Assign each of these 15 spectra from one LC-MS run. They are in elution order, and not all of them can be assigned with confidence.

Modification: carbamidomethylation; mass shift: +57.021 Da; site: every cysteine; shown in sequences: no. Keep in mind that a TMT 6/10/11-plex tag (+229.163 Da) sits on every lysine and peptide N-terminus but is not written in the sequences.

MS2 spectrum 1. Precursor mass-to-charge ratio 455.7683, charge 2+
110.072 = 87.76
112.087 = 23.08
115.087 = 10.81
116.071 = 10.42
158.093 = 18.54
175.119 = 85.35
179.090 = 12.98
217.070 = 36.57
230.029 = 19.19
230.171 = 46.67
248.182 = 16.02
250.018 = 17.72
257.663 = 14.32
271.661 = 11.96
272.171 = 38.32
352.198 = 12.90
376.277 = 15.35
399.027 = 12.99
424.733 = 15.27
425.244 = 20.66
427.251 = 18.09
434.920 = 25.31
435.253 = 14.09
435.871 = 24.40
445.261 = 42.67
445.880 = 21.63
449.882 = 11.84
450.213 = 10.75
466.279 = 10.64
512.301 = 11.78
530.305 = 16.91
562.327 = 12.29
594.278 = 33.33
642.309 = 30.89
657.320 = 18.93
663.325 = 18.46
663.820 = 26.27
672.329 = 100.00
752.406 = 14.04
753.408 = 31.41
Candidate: GASPPPR
Confidence: uncertain
Ions assigned:
- 175.119: y1 +R
- 272.171: y2 +P
- 466.279: y4 +PP
- 445.261: b3 +GAS
- 158.093: y1-NH3
- 352.198: y3-NH3
- 427.251: b3-H2O
- 112.087: immonium R-NH3
- 230.171: cleaved tag

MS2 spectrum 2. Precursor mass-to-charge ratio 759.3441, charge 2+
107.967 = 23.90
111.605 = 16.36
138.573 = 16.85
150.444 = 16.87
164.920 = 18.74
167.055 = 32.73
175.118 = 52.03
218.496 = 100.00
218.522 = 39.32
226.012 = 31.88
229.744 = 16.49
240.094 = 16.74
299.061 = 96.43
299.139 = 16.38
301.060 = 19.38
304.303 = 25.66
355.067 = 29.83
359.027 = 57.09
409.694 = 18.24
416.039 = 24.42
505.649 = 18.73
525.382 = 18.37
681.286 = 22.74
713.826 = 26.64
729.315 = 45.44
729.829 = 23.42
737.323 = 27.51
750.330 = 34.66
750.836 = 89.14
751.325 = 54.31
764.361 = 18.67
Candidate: none found

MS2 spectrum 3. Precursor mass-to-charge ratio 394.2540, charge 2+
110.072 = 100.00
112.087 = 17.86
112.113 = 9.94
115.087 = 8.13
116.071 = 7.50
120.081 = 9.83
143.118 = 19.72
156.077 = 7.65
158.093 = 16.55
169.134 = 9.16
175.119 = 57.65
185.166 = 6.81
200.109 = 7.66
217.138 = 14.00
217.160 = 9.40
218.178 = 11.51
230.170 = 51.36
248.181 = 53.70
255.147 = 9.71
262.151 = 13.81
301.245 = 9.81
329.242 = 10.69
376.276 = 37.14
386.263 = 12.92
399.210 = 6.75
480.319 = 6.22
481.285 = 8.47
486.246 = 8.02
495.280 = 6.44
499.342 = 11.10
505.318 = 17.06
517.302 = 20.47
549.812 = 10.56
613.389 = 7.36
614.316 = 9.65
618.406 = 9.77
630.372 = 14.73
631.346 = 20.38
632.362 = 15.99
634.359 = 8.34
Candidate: not identified

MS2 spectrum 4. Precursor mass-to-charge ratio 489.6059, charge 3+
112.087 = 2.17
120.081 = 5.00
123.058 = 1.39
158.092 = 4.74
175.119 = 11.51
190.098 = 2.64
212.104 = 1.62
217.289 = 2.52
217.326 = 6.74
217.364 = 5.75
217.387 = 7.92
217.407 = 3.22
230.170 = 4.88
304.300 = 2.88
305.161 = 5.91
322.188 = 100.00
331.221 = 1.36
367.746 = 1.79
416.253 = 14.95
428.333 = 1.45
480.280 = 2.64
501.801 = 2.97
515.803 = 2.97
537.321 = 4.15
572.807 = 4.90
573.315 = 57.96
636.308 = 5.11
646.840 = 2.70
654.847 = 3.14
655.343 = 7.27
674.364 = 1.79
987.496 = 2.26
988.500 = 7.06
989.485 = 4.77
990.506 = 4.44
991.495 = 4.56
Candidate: EKDQADFR
Confidence: favoured
Ions assigned:
- 175.119: y1 +R
- 322.188: y2 +F
- 636.308: y5 +QAD
- 416.253: b3 2+ +EKD
- 480.280: b4 2+ +Q
- 515.803: b5 2+ +A
- 573.315: b6 2+ +D
- 646.840: b7 2+ +F
- 158.092: y1-NH3
- 305.161: y2-NH3
- 331.221: a1
- 112.087: immonium R-NH3
- 120.081: immonium F
- 230.170: cleaved tag

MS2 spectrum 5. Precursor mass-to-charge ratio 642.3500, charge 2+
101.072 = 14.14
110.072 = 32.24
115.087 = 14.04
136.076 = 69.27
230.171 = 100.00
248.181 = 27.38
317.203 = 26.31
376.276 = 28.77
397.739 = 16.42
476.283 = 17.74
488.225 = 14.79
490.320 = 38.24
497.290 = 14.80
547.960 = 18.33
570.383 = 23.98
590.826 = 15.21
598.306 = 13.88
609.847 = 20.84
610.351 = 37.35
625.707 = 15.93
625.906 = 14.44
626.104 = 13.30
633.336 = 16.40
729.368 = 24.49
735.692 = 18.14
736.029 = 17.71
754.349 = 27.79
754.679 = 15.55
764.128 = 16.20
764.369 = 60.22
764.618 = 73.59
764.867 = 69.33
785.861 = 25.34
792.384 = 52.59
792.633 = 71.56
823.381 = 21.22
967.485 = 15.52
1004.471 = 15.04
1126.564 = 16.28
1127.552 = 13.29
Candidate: unassigned

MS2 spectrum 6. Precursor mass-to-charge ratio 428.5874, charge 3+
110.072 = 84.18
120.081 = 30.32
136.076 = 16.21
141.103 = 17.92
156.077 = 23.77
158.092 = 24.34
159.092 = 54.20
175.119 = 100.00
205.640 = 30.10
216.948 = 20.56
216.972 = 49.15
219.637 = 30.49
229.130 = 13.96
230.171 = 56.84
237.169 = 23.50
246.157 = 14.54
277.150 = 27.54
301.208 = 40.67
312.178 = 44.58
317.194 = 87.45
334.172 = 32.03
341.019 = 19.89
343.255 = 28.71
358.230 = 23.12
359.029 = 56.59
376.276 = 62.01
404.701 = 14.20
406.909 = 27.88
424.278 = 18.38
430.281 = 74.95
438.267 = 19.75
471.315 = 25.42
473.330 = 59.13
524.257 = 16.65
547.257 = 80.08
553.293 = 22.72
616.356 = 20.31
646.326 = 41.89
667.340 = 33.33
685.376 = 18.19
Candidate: LQQPIYHR
Confidence: favoured
Competing matches: GYTFRLAAR - outside chance
Ions assigned (best match):
- 175.119: y1 +R
- 312.178: y2 +H
- 685.376: y5 +PIY
- 229.130: y5 3+
- 343.255: b1 +L
- 471.315: b2 +Q
- 158.092: y1-NH3
- 110.072: immonium H
- 136.076: immonium Y
- 230.171: cleaved tag

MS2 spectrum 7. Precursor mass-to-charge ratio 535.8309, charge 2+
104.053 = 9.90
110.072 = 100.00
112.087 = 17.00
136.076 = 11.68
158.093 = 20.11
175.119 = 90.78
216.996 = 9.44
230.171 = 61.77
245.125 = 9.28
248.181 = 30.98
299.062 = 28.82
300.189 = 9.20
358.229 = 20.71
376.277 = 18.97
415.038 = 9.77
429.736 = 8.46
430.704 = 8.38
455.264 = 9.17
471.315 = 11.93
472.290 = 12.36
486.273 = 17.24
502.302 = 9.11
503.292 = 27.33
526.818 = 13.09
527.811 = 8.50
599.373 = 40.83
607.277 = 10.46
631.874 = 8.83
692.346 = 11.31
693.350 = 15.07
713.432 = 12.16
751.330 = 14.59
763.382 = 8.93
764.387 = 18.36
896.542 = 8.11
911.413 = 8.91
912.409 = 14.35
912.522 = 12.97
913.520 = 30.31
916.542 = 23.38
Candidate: none found

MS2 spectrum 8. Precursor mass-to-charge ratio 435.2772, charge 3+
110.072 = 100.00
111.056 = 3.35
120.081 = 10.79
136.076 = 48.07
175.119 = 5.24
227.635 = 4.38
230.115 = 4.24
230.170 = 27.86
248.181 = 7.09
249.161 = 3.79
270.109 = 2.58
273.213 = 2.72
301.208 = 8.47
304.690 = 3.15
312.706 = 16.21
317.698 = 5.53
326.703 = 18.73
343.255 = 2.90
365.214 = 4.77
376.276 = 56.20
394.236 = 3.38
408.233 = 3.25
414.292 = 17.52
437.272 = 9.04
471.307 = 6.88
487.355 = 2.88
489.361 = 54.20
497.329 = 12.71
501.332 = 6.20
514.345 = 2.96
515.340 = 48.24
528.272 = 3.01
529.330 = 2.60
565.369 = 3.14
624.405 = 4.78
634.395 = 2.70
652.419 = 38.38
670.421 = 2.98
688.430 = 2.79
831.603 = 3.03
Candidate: AITHYLK
Confidence: probable
Mods: only the fixed ones
Matched intensity: 78%
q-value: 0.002
Ions assigned:
- 376.276: y1 +K
- 489.361: y2 +L
- 652.419: y3 +Y
- 301.208: b1 +A
- 414.292: b2 +I
- 515.340: b3 +T
- 326.703: b4 2+ +H
- 408.233: b5 2+ +Y
- 497.329: b3-H2O
- 317.698: b4-H2O 2+
- 273.213: a1
- 110.072: immonium H
- 136.076: immonium Y
- 230.170: cleaved tag

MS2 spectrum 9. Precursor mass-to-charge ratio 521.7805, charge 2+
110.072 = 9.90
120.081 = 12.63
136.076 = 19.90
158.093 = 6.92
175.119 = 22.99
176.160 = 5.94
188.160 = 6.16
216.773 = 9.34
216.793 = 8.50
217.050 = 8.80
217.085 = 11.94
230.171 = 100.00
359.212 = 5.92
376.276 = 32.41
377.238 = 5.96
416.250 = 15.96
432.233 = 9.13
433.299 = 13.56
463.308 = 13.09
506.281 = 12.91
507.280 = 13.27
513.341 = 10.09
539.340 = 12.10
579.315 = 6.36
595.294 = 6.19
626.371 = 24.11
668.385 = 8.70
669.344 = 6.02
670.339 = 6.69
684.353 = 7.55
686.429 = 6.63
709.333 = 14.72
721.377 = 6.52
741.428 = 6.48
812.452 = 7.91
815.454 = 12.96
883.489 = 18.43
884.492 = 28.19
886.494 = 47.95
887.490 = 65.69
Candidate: ETGFGFR
Confidence: outside chance
Ions assigned:
- 175.119: y1 +R
- 684.353: y6
- 359.212: b1 +E
- 721.377: b5
- 158.093: y1-NH3
- 120.081: immonium F
- 230.171: cleaved tag

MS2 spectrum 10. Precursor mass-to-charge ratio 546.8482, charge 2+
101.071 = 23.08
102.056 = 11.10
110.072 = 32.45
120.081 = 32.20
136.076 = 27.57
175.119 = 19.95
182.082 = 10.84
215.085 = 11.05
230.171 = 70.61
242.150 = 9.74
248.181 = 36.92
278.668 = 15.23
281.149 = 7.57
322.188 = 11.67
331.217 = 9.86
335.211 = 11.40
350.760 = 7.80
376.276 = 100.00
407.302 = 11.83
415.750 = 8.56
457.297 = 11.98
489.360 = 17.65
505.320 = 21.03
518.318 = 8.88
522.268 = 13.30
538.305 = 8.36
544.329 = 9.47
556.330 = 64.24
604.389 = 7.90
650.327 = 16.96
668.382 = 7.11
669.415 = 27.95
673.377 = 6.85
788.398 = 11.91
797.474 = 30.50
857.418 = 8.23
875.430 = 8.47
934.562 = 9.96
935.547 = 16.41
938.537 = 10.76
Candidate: no confident match

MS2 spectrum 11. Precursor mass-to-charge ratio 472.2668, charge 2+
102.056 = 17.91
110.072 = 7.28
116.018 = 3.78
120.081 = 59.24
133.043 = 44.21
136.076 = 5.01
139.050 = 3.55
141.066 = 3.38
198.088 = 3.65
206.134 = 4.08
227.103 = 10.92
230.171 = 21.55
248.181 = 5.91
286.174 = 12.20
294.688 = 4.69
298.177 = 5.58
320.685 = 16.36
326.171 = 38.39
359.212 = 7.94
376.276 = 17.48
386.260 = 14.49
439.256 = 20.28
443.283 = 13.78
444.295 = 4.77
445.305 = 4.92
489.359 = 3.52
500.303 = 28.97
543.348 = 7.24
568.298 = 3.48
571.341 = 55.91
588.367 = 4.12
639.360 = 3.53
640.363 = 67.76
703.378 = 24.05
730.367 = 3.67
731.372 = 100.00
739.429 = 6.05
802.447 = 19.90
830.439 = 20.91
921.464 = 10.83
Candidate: no peptide assigned

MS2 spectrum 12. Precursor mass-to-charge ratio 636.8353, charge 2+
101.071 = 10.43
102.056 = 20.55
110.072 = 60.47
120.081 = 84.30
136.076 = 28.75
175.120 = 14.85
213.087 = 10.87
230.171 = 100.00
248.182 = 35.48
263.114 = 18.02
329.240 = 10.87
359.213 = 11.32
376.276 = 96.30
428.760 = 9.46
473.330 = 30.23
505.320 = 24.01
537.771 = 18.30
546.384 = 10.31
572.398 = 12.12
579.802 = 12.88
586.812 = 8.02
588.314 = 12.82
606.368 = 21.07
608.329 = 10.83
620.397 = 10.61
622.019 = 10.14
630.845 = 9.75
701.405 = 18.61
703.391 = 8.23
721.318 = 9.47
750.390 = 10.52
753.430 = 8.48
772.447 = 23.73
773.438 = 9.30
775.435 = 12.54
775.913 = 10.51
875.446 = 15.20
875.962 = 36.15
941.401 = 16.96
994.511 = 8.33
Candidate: no reliable match

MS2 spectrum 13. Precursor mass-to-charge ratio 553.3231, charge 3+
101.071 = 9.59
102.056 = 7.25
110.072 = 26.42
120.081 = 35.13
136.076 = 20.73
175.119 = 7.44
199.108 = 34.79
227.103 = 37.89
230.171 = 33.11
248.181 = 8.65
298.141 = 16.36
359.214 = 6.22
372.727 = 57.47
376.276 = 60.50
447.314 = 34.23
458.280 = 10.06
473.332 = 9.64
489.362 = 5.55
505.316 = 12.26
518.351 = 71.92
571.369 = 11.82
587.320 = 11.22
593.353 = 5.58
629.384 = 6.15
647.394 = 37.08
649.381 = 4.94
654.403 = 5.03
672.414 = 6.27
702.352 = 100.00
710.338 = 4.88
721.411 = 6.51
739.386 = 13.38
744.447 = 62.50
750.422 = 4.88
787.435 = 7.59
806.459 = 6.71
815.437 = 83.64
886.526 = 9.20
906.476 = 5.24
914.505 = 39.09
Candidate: ELDDLVPEAAK
Confidence: probable
Mods: only the fixed ones
Matched intensity: 75%
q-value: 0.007
Protein: SWI/SNF related, matrix associated, actin dependent regulator of chromatin, subfamily c, member 2 (Smarcc2, D4A510)
Ions assigned:
- 376.276: y1 +K
- 447.314: y2 +A
- 518.351: y3 +A
- 647.394: y4 +E
- 744.447: y5 +P
- 372.727: y5 2+
- 359.214: b1 +E
- 587.320: b3 +LD
- 702.352: b4 +D
- 815.437: b5 +L
- 914.505: b6 +V
- 629.384: y4-H2O
- 199.108: internal-PE-CO
- 227.103: internal-PE
- 298.141: internal-PEA
- 102.056: immonium E
- 230.171: cleaved tag

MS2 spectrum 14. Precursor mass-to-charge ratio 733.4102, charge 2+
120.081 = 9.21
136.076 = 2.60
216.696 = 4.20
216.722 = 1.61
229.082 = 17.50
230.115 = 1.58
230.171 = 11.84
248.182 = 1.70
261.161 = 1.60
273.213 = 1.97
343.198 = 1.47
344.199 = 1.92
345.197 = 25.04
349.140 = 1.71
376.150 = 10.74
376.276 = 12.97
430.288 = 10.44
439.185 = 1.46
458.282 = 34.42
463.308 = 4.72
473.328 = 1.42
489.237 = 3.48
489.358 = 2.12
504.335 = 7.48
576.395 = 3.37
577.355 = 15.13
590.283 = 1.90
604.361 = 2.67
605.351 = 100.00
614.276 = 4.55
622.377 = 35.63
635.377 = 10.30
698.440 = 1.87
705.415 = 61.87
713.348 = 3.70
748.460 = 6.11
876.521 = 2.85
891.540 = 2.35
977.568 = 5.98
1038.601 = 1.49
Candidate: unassigned

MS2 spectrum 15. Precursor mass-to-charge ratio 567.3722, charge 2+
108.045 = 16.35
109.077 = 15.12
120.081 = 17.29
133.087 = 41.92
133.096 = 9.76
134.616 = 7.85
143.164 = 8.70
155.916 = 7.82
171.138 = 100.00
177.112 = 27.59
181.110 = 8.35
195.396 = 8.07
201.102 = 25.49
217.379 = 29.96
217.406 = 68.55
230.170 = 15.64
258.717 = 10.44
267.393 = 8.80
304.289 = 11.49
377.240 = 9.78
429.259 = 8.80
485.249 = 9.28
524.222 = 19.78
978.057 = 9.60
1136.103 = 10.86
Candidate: unknown

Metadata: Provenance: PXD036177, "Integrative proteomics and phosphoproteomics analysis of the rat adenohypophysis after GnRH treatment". This sample is of Rattus norvegicus origin. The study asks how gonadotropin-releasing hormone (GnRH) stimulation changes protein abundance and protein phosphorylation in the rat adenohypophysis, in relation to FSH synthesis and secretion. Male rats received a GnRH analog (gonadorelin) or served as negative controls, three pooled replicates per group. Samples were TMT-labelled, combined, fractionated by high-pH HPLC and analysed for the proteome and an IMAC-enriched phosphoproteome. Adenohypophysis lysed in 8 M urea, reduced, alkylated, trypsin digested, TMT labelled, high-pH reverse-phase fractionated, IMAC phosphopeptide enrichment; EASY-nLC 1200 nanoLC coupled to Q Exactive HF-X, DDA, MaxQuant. Experimental condition: material: adenohypophysis; multiplexed conditions: negative control and GnRH (gonadorelin) treated. Digested with trypsin. Fragmentation type: HCD.